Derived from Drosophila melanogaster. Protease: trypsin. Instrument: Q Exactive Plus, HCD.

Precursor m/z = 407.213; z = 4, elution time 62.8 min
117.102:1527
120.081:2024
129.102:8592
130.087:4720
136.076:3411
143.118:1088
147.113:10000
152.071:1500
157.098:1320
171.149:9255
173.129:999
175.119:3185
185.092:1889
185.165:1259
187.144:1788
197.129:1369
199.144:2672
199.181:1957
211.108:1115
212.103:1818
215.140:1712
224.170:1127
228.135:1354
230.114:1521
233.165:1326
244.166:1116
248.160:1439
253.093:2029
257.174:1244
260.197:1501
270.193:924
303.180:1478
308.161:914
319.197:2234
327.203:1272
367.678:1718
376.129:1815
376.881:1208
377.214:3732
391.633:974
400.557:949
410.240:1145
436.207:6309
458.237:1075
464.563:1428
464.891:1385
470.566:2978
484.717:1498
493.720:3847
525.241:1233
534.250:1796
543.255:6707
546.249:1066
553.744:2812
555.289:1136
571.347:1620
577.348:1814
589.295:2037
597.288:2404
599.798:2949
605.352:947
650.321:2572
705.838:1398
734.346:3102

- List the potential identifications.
  VVQTIVDHHYDATK
Assignment confidence: 99%

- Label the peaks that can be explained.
  y1-H2O: 129.102
y1-NH3: 130.087
imm. Y: 136.076
y1: 147.113
a2: 171.149
internal TI-CO: 187.144
internal TI-H2O: 197.129
b2: 199.144
internal QT-H2O: 212.103
internal TI: 215.140
internal VQ: 228.135
internal QT: 230.114
y2: 248.160
internal DH: 253.093
y3: 319.197
b3: 327.203
y6 2+: 367.678
b4-H2O: 410.240
y7 2+: 436.207
y8-H2O 2+: 484.717
y8 2+: 493.720
y9-H2O 2+: 534.250
y9 2+: 543.255
y5: 597.288
y10 2+: 599.798
y11 2+: 650.321
y12-NH3 2+: 705.838
y6: 734.346

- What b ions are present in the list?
  b2 and b3.

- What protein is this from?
  Kazachoc, isoform D (kcc, Q8MLQ5), residues 922 to 935.